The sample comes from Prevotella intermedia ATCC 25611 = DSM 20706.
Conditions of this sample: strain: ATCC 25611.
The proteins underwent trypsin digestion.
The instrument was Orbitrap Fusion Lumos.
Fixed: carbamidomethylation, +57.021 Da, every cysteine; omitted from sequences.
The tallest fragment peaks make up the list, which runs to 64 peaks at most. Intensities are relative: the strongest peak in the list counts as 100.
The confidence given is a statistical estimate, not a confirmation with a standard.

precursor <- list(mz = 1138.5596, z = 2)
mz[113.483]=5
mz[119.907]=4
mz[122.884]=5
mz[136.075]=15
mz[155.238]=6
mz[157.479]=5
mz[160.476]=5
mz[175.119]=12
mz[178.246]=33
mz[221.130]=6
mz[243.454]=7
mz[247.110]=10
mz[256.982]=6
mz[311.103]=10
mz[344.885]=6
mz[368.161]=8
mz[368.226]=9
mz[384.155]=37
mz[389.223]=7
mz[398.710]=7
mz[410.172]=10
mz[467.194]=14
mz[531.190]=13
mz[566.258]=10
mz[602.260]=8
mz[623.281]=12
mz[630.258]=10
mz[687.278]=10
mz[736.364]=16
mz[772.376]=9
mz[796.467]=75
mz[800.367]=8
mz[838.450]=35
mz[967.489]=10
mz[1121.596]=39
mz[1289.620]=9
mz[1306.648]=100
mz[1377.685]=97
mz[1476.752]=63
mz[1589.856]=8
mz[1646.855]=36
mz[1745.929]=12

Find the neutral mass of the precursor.
2275.105 Da [(m/z − 1.00728) × 2].

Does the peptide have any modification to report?
Yes. Modification(s): oxidation on M4.

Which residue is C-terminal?
R = arginine.

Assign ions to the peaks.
{"175.119": "y1 +R", "838.450": "y7", "967.489": "y8 +E", "1306.648": "y11 +PNQ", "1377.685": "y12 +A", "1476.752": "y13 +V", "1646.855": "y15 +GI", "1745.929": "y16 +V", "384.155": "b3 +GYY", "531.190": "b4 +M[+15.9949]", "630.258": "b5 +V", "687.278": "b6 +G", "800.367": "b7 +I", "1289.620": "y11-NH3", "467.194": "b4-CH4SO", "566.258": "b5-CH4SO", "623.281": "b6-CH4SO", "736.364": "b7-CH4SO", "602.260": "a5", "247.110": "internal M[+15.9949]V", "311.103": "internal YM[+15.9949]", "410.172": "internal YM[+15.9949]V", "136.075": "immonium Y"}

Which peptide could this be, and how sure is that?
GYYM[+15.9949]VGIVAPNQEPTNHTLR, probability 0.99

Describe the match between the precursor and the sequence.
The theoretical value, m/z 1138.5601, yields a relative error of -0.4 ppm.